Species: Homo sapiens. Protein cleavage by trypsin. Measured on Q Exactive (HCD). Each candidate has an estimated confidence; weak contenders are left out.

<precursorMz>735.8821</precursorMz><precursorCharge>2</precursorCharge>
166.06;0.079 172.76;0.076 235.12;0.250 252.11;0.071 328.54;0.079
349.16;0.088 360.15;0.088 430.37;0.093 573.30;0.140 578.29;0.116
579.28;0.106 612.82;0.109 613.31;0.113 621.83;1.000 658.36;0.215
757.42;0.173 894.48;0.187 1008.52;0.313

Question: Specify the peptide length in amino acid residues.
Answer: It has 12 residues.

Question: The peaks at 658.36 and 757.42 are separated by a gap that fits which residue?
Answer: Gap of 99.06 observed, consistent with residue mass 99.07 for valine (V).

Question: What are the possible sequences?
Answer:
1. LDPHNHVLYSNR[Label:13C(6)]: almost certain

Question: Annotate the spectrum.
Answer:
- internal-PH, 235.12
- internal-PHN, 349.16
- y9++, 573.30
- y10-H2O++, 612.82
- y10-NH3++, 613.31
- y10++, 621.83
- y5+, 658.36
- y6+, 757.42
- y7+, 894.48
- y8+, 1008.52

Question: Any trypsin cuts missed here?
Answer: No.

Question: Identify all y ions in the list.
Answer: y5, y6, y7, y8, y9 and y10.

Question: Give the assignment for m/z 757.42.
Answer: m/z 757.42: y6+, the last 6 residues (VLYSNR), charge 1+.

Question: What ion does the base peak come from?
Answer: The peak at m/z 621.83 is assigned to y10++, which represents the last 10 residues (PHNHVLYSNR), charge 2+.